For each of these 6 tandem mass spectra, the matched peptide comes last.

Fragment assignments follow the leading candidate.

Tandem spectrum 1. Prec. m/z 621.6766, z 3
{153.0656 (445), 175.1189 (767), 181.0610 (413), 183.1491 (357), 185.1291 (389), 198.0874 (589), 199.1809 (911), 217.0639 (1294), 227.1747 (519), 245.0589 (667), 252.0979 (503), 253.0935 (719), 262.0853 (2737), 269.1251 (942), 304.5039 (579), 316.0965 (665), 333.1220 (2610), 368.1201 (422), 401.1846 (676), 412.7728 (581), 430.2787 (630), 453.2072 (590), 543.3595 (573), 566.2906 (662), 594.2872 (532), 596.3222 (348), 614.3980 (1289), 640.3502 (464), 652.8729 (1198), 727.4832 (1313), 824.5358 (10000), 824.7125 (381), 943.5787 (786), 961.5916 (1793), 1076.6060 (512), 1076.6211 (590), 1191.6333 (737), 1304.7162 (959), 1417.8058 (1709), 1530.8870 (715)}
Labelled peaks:
175.1189  y1
185.1291  b2
596.3222  b10²⁺
943.5787  b8
1191.6333  b10
Rank 1: IAKIFEIQTM[Oxidation]PNGKTR
Match confidence: highly likely, 90%
Bonds covered: 4 of 15 | Taxon: Homo sapiens

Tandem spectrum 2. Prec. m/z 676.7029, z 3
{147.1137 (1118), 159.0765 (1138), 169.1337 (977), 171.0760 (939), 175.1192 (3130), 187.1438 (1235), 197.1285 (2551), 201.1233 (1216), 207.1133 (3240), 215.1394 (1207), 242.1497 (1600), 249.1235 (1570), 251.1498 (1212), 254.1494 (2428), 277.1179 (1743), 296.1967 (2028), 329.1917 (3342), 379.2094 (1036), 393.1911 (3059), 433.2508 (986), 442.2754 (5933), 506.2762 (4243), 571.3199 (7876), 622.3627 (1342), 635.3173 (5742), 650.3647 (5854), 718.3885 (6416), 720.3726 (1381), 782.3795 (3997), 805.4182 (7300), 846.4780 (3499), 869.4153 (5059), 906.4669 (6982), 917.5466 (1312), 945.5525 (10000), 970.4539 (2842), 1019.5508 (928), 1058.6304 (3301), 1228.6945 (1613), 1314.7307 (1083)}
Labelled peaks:
159.0765  b2
169.1337  int. PV-CO
175.1192  y1
187.1438  int. TL-CO
197.1285  int. PV
215.1394  int. TL
242.1497  int. LQ
249.1235  int. FE-CO
251.1498  int. IH
254.1494  b3-H2O
277.1179  int. FE
296.1967  int. PVV
329.1917  y3-CH4SO
379.2094  int. QIH
393.1911  y3
442.2754  y4-CH4SO
506.2762  y4
571.3199  y5-CH4SO
622.3627  a6
635.3173  y5
650.3647  b6
718.3885  y6-CH4SO
782.3795  y6
805.4182  y7-CH4SO
846.4780  b8
869.4153  y7
906.4669  y8-CH4SO
945.5525  b9
970.4539  y8
1019.5508  y9-CH4SO
1058.6304  b10
1228.6945  b12-H2O
Rank 1: GTLQIHPVVITSFEIAM[Oxidation]R
Match confidence: almost certain, 99%
Bonds covered: 11 of 17 | Taxon: Homo sapiens

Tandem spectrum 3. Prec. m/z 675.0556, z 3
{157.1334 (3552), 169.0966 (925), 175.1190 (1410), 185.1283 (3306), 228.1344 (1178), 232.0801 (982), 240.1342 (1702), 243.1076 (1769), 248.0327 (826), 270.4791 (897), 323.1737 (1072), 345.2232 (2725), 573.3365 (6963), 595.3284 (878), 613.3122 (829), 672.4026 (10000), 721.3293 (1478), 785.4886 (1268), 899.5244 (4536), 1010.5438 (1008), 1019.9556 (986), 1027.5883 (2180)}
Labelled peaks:
157.1334  a2
169.0966  int. PA
175.1190  y1
185.1283  b2
228.1344  int. VQ
240.1342  int. PAA
243.1076  int. QN
345.2232  y3
573.3365  y5
672.4026  y6
785.4886  y7
899.5244  y8
1027.5883  y9
Rank 1: ALTPAATLSAVQNLVVEGLR
Match confidence: highly likely, 90%
Bonds covered: 8 of 19 | Taxon: Homo sapiens

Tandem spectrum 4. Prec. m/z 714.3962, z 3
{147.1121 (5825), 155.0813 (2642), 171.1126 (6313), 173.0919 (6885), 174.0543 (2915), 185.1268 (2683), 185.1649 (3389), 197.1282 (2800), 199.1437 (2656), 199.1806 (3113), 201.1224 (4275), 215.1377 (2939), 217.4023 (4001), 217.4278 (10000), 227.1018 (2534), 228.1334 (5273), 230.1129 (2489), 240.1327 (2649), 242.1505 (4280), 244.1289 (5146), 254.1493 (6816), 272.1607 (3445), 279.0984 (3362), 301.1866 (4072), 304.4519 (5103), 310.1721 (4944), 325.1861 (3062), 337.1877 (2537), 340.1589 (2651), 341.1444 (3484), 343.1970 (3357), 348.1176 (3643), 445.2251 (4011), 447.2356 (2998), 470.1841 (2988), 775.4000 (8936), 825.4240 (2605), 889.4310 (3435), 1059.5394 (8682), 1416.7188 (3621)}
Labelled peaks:
147.1121  y1
171.1126  b2
242.1505  int. AAV
244.1289  int. TAA
254.1493  b3-H2O
272.1607  b3
310.1721  y2
325.1861  b4-H2O
343.1970  b4
447.2356  y3
775.4000  y7
1059.5394  y10
1416.7188  y14
Rank 1: GITAAVVINGSVANVGGTLHYK
Match confidence: highly likely, 90%
Bonds covered: 9 of 21 | Taxon: Homo sapiens

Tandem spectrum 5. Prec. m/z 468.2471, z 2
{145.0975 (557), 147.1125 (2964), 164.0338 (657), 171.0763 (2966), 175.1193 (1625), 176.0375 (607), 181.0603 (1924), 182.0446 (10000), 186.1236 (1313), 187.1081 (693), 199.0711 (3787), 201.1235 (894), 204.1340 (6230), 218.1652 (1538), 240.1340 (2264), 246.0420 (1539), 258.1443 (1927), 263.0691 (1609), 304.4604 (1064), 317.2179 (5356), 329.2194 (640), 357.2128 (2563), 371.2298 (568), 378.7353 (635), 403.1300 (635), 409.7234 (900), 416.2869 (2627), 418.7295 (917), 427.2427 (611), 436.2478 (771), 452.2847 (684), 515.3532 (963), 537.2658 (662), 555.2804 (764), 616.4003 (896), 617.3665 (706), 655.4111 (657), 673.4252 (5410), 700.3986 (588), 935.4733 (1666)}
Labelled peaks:
147.1125  y1
186.1236  y2-H2O
187.1081  y2-NH3
199.0711  b2-CH4SO
204.1340  y2
240.1340  int. GTV-H2O
258.1443  int. GTV
263.0691  b2
317.2179  y3
357.2128  int. GTVV
403.1300  b4-H2O
416.2869  y4
436.2478  parent-CH4SO²⁺
515.3532  y5
555.2804  b6-CH4SO
616.4003  y6
655.4111  y7-H2O
673.4252  y7
Rank 1: DM[Oxidation]GTVVLGK
Match confidence: almost certain, 99%
Bonds covered: 7 of 8

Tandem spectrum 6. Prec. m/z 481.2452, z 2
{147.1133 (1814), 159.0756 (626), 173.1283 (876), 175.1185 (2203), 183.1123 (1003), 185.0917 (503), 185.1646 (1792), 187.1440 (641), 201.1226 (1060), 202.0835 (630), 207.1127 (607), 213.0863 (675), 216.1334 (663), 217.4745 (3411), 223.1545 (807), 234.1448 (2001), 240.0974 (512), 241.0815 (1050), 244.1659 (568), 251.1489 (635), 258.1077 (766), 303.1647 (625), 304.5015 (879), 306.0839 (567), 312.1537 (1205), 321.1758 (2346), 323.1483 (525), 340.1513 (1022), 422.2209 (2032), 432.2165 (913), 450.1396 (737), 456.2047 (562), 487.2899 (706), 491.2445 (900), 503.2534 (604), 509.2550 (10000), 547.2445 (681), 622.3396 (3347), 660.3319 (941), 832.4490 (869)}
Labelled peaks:
147.1133  y1
173.1283  int. IS-CO
183.1123  int. IS-H2O
201.1226  int. IS
213.0863  a2
216.1334  y2-H2O
234.1448  y2
241.0815  b2
303.1647  y3-H2O
312.1537  a3
321.1758  y3
340.1513  b3
422.2209  y4
491.2445  y5-H2O
509.2550  y5
622.3396  y6
Rank 1: [Gln->pyro-Glu]-QEVISTSSK
Match confidence: almost certain, 99%
Bonds covered: 7 of 8 | Taxon: Homo sapiens

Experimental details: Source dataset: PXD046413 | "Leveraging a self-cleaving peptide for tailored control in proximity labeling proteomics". The sample was obtained from Homo sapiens. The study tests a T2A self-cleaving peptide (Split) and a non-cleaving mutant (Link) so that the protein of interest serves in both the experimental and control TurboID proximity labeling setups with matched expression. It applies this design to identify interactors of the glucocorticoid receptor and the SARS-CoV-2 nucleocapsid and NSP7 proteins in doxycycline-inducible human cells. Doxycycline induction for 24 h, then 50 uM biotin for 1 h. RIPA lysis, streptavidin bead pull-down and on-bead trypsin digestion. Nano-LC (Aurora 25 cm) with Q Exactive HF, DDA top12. The proteins underwent trypsin digestion. What were the spectra measured on? Q Exactive HF. The software merged each recognised isotope cluster into one peak at charge 1.